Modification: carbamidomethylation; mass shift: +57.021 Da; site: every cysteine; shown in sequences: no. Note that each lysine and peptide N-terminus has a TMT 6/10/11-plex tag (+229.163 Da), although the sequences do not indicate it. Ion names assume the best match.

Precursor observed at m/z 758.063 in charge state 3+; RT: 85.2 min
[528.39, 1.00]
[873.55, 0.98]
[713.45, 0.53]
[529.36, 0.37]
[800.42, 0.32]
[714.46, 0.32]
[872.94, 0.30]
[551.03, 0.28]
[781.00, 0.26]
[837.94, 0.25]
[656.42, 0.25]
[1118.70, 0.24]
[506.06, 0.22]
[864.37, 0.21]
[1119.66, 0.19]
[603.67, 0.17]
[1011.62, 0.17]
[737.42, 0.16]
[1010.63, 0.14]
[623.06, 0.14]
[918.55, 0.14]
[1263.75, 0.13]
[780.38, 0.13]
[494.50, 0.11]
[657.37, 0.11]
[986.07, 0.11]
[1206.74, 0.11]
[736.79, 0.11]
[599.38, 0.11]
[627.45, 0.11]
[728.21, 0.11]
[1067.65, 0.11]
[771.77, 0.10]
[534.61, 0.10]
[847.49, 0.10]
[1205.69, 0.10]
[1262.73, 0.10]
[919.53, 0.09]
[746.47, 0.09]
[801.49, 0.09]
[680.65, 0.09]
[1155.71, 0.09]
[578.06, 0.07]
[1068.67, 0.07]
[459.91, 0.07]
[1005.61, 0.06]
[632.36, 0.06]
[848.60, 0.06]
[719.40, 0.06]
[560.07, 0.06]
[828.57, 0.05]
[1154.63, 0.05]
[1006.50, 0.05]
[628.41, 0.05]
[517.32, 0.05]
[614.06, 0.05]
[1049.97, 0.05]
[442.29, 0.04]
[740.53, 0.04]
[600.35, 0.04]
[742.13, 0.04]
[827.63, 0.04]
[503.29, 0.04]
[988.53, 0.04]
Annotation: 528.39 is y6, 599.38 is y7 +A, 656.42 is y8 +G, 713.45 is y9 +G, 800.42 is y10 +S, 1010.63 is y12 +PL, 506.06 is y12 2+, 1067.65 is y13 +G, 534.61 is y13 2+, 1154.63 is y14 +S, 578.06 is y14 2+, 517.32 is b3 +SSI, 632.36 is b4 +D, 719.40 is b5 +S, 847.49 is b6 +Q, 918.55 is b7 +A, 1005.61 is b8 +S, 1118.70 is b9 +L, 1205.69 is b10 +S, 1262.73 is b11 +G, 680.65 is b12 2+ +P, 780.38 is b14 2+ +LS, 872.94 is b17 2+ +GGA, 988.53 is b8-NH3, 623.06 is b11-H2O 2+, 728.21 is b13-H2O 2+, 828.57 is b16-H2O 2+, 529.36 is y6 M+1, 600.35 is y7 M+1, 657.37 is y8 M+1, 714.46 is y9 M+1, 801.49 is y10 M+1, 848.60 is b6 M+1, 919.53 is b7 M+1, 1068.67 is y13 M+1, 1119.66 is b9 M+1
Sequences that fit: {"SSIDSQASLSGPLSGGAPGAGAR": 0.99}
Share of listed intensity explained: 60%
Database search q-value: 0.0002
Protein match: Coiled-coil domain-containing protein 85C (CCDC85C, A6NKD9)

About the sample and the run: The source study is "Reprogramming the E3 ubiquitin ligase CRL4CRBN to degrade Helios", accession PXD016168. The sample was obtained from Homo sapiens. Conditions of this sample: run type: fraction series; strain: Jurkat; material: cells; health: T-cell acute lymphoblastic leukemia cell line; time: 4 hours; tmt channels: vehicle (DMSO) x3, ALV1 1 µM, ALV2 1 µM; fraction: 20. Protease: trypsin. Instrument: Orbitrap Fusion Lumos, CID. The fragment scans are low resolution (about ±0.5 m/z).